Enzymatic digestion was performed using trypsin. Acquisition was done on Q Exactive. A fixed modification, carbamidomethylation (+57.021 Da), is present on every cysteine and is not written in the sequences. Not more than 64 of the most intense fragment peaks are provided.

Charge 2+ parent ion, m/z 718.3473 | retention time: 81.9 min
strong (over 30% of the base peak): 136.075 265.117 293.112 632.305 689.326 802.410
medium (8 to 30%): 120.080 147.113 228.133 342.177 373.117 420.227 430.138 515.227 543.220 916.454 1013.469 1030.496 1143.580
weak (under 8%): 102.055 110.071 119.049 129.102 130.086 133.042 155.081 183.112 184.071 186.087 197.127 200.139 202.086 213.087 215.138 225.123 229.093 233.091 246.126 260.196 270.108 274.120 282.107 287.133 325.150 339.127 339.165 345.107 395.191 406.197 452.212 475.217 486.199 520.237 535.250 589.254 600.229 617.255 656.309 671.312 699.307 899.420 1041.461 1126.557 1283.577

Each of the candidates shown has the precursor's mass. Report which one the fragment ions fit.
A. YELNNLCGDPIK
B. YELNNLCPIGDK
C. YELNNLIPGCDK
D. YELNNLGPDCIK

D

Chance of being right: 0.99
Annotated peaks:
mz,ion
102.055,imm(E)
129.102,y1-H2O
130.086,y1-NH3
133.042,imm(C(cam))
136.075,imm(Y)
147.113,y1
155.081,int GP
200.139,int LN-CO
213.087,int PD
228.133,int LN
229.093,int NN
246.126,int CI-CO
260.196,y2
265.117,a2
270.108,int GPD
274.120,int CI
293.112,b2
342.177,int LNN
373.117,int PDC
406.197,b3
420.227,y3
430.138,int GPDC
486.199,int PDCI
520.237,b4
535.250,y4
617.255,b5-NH3
632.305,y5
671.312,y6-H2O
689.326,y6
802.410,y7
899.420,y8-NH3
916.454,y8
1013.469,y9-NH3
1030.496,y9
1126.557,y10-NH3
1143.580,y10